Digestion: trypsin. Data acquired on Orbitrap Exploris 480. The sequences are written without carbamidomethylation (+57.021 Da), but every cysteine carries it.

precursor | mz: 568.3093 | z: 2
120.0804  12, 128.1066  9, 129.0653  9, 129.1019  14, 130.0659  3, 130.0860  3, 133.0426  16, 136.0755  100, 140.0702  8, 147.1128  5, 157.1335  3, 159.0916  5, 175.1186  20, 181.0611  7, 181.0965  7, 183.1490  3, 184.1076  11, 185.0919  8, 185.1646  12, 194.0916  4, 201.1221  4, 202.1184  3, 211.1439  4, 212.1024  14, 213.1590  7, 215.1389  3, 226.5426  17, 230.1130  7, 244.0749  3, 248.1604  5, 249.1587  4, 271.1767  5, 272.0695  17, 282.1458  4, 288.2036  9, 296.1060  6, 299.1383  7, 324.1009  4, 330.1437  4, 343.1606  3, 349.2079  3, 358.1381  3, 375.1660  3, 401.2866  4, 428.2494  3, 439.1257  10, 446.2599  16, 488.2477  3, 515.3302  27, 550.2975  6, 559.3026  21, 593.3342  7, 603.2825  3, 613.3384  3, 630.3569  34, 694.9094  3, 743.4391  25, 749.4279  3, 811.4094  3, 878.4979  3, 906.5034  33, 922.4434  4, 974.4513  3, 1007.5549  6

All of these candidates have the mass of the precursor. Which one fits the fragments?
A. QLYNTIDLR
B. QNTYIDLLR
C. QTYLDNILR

Chosen: C (QTYLDNILR).

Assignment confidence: 99%
Matched peaks: 175.1186 -> y1, 288.2036 -> y2, 401.2866 -> y3, 515.3302 -> y4, 630.3569 -> y5, 743.4391 -> y6, 906.5034 -> y7, 1007.5549 -> y8, 230.1130 -> b2, 271.1767 -> y2-NH3, 212.1024 -> b2-H2O, 375.1660 -> b3-H2O, 488.2477 -> b4-H2O, 603.2825 -> b5-H2O, 202.1184 -> a2, 559.3026 -> precursor-H2O^2, 343.1606 -> int LDN, 136.0755 -> imm. Y